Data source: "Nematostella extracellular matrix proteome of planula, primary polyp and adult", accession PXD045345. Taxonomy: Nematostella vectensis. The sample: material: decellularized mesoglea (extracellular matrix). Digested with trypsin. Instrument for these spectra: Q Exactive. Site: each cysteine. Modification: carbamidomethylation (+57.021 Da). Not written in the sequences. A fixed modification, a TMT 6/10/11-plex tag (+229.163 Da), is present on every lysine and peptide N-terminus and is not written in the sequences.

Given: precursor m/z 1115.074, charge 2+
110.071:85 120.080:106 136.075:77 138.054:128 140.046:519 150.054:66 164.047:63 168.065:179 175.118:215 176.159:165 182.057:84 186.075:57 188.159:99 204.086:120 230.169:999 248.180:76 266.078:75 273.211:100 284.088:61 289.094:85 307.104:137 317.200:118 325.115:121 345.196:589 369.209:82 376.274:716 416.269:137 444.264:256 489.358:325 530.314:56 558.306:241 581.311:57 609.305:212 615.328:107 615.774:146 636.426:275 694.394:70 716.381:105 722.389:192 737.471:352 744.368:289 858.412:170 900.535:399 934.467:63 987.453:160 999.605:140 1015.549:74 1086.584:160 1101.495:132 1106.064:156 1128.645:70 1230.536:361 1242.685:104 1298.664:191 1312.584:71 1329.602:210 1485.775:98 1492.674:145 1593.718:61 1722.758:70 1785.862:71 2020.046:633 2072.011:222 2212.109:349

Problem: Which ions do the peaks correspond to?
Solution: 120.080 immonium F; 136.075 immonium Y; 230.169 whole tag; 317.200 a1; 345.196 b1; 376.274 y1; 416.269 a2; 444.264 b2; 489.358 y2; 530.314 a3; 558.306 b3; 615.328 b4; 636.426 y3; 737.471 y4; 744.368 b5; 858.412 b6; 900.535 y5; 934.467 y14-NH3(2+); 987.453 b7; 999.605 y6; 1101.495 b8; 1106.064 precursor-H2O(2+); 1128.645 y7; 1230.536 b9; 1242.685 y8; 1312.584 b10-NH3; 1329.602 b10; 1485.775 y10; 1492.674 b11; 1593.718 b12; 1722.758 b13-H2O; 1785.862 y13

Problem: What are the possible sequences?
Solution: DVNGENENEVYTFLK, near certain, 99%

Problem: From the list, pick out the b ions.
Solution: b1, b2, b3, b4, b5, b6, b7, b8, b9, b10, b11 and b12.